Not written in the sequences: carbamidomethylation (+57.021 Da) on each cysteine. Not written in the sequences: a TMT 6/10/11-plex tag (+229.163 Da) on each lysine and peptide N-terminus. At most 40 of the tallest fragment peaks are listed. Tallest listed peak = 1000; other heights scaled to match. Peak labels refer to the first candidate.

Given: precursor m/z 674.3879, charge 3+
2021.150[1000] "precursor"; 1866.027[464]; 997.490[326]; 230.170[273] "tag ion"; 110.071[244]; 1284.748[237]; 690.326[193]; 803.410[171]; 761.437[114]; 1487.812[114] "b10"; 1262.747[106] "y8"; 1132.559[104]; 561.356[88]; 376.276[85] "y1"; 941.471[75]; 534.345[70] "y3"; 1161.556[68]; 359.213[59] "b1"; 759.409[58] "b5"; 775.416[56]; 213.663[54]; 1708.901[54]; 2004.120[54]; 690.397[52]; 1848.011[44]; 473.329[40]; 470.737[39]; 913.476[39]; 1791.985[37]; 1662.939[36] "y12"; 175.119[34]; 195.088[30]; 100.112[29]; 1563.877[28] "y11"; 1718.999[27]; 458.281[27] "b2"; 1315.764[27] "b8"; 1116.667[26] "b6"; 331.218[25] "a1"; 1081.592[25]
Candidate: EVSVDKAQGDASK
Estimated probability: 0.90
Mods: only the fixed ones
Calculated mass: 2020.1409 Da
Bonds covered: 7 of 12
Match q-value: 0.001
Protein: Filamin-B (FLNB, O75369)
Protein positions: 344-356
Neutral mass: 2020.142 Da
Specificity: one end was not made by the enzyme

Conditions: Taxonomy: Homo sapiens. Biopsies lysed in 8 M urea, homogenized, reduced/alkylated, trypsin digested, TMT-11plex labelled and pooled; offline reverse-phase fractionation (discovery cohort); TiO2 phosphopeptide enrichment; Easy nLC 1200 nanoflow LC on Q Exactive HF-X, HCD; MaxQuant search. Protease used: trypsin. Run on Q Exactive HF-X. Peaks come from MaxQuant's processed lists, in which most multiply charged fragments are given as 1+.